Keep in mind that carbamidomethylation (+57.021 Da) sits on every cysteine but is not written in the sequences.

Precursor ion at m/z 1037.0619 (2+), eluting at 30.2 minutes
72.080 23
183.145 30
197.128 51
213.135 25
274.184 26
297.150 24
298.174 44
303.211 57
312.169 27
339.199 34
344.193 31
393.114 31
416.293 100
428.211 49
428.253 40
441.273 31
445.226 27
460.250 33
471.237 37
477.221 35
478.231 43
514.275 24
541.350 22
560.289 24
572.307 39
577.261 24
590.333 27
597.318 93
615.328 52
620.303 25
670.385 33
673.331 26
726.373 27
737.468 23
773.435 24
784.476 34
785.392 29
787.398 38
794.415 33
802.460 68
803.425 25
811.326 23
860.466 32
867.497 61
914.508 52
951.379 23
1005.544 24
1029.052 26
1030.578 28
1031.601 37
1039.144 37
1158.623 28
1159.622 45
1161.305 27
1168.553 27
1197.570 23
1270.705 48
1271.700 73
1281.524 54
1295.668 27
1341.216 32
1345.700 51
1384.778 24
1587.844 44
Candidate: GLTLTELWEGLTVEDIRK
How sure: very likely, 90%
Other candidates: none close
Mods: none; Error: -3.0 ppm; Bond coverage: 7 of 17; Organism: Equus caballus; Residues the ladder does not order: G1-T5, G10-D15, R17-K18
Annotated peaks:
72.080 23 immonium V
183.145 30 ?
197.128 51 ?
213.135 25 ?
274.184 26 ?
297.150 24 ?
298.174 44 ?
303.211 57 y2
312.169 27 ?
339.199 34 ?
344.193 31 ?
393.114 31 ?
416.293 100 y3
428.211 49 ?
428.253 40 ?
441.273 31 ?
445.226 27 int. TLTE
460.250 33 ?
471.237 37 ?
477.221 35 ?
478.231 43 ?
514.275 24 ?
541.350 22 ?
560.289 24 ?
572.307 39 ?
577.261 24 ?
590.333 27 ?
597.318 93 b6-18
615.328 52 b6
620.303 25 ?
670.385 33 ?
673.331 26 ?
726.373 27 ?
737.468 23 ?
773.435 24 ?
784.476 34 ?
785.392 29 ?
787.398 38 ?
794.415 33 y13^2
802.460 68 ?
803.425 25 ?
811.326 23 ?
860.466 32 ?
867.497 61 ?
914.508 52 ?
951.379 23 ?
1005.544 24 ?
1029.052 26 ?
1030.578 28 y9
1031.601 37 ?
1039.144 37 ?
1158.623 28 ?
1159.622 45 y10
1161.305 27 ?
1168.553 27 ?
1197.570 23 ?
1270.705 48 ?
1271.700 73 ?
1281.524 54 ?
1295.668 27 ?
1341.216 32 ?
1345.700 51 y11
1384.778 24 ?
1587.844 44 ?

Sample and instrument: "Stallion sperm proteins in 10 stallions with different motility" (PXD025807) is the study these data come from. Source species: Equus caballus. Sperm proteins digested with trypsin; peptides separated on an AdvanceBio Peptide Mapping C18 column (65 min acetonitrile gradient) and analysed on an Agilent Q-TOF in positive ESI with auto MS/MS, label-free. Experimental condition: material: spermatozoa; method: reversed-phase UHPLC, positive ESI, Q-TOF, auto MS/MS, label-free. Digestion enzyme: trypsin. Ions fragmented via CID.